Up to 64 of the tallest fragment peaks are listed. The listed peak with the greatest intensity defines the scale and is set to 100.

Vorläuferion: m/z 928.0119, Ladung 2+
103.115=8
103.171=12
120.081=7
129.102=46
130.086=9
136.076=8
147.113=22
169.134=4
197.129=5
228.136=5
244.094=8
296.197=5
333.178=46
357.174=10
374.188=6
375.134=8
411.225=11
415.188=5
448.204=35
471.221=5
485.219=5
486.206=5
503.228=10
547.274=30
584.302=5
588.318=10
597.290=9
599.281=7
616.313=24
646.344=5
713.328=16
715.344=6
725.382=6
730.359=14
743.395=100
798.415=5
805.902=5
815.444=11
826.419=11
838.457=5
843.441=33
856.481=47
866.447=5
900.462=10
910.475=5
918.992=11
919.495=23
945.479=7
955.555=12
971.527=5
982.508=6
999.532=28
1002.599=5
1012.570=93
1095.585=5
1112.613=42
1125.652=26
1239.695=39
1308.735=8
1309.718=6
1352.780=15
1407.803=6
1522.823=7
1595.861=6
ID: KMNELNIGVLPVVDGEK, tentative, 50% / KMNELNIGVIPVVDGEK, tentative, 50%
The sequence fits with Ile and with Leu.
Precursor neutral mass: 1854.009 Da
Ion assignments for the leading candidate:
129.10 → y1-H2O
130.09 → y1-NH3
147.11 → y1
169.13 → int. PV-CO
197.13 → int. PV
228.14 → int. LN
244.09 → int. NE
296.20 → int. PVV
333.18 → y3
357.17 → int. NEL
374.19 → b3
375.13 → int. MNE
411.23 → int. PVVD
448.20 → y4
471.22 → int. NELN
485.22 → b4-H2O
486.21 → b4-NH3
503.23 → b4
547.27 → y5
588.32 → a5
597.29 → int. PVVDGE
599.28 → b5-NH3
616.31 → b5
646.34 → y6
713.33 → b6-NH3
725.38 → y7-H2O
730.36 → b6
743.40 → y7
815.44 → a7
826.42 → b7-NH3
843.44 → b7
856.48 → y8
900.46 → b8
918.99 → precursor-H2O++
919.50 → precursor-NH3++
955.56 → y9
982.51 → b9-NH3
999.53 → b9
1012.57 → y10
1095.59 → b10-NH3
1112.61 → b10
1125.65 → y11
1239.70 → y12
1308.74 → b12
1352.78 → y13
1407.80 → b13
1522.82 → b14
1595.86 → y15

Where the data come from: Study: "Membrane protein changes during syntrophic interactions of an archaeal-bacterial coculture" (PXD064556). The study's record names Nitratidesulfovibrio vulgaris str. Hildenborough and Methanococcus maripaludis S2. Sample details: treatment: monoculture; material: whole cells; medium: CCMA medium, anaerobic, 37 °C; time: stationary phase. Digestion: trypsin. Data were collected with HCD fragmentation on Orbitrap Exploris 480.